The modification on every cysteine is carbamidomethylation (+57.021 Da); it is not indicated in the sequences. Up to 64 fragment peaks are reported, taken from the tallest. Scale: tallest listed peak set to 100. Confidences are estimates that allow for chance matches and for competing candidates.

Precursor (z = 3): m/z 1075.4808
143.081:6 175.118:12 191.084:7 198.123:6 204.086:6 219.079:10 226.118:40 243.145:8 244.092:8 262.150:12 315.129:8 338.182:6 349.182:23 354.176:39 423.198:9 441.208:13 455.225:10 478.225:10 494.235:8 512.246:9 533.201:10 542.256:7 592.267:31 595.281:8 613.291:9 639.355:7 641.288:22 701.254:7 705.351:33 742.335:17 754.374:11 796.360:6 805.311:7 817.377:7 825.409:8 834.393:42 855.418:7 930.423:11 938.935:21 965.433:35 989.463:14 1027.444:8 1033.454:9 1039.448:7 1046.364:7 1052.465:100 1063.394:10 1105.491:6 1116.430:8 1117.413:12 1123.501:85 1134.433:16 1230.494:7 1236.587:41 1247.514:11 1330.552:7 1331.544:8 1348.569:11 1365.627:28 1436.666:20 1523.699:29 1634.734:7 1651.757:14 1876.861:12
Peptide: SMANEANSEEAITPQQSAELASMELNESSR, probability 99%
Modifications: none | Chemical formula: C128H210N38O55S2 | Calculated monoisotopic mass: 3223.4245 Da | Precursor mass error: -1.2 ppm | Matched intensity: 85% | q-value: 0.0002 | Taxon: Homo sapiens | Order not fixed by the main ion series: S1-M2, A3-E5, A6-S8, P14-Q15
Assignments:
* 175.118 = y1
* 262.150 = y2
* 349.182 = y3
* 478.225 = y4
* 592.267 = y5
* 705.351 = y6
* 834.393 = y7
* 965.433 = y8
* 1052.465 = y9
* 1123.501 = y10
* 1236.587 = y11
* 1365.627 = y12
* 1436.666 = y13
* 1523.699 = y14
* 1651.757 = y15
* 1876.861 = y17
* 938.935 = y17++
* 989.463 = y18++
* 219.079 = b2
* 533.201 = b5
* 805.311 = b8
* 1063.394 = b10
* 1134.433 = b11
* 1247.514 = b12
* 1348.569 = b13
* 1105.491 = y10-H2O
* 1634.734 = y15-NH3
* 930.423 = y17-NH3++
* 701.254 = b7-NH3
* 1046.364 = b10-NH3
* 1116.430 = b11-H2O
* 1117.413 = b11-NH3
* 1230.494 = b12-NH3
* 1330.552 = b13-H2O
* 1331.544 = b13-NH3
* 191.084 = a2
* 198.123 = int PQ-CO
* 226.118 = int PQ
* 244.092 = int NE
* 315.129 = int ANE
* 354.176 = int PQQ
* 441.208 = int PQQS
* 455.225 = int TPQQ
* 512.246 = int PQQSA
* 641.288 = int PQQSAE

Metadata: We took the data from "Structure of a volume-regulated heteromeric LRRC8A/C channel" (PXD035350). The study covers Homo sapiens and Mus musculus. Proteins were cut into peptides with trypsin. What were the spectra measured on? Orbitrap Exploris 480.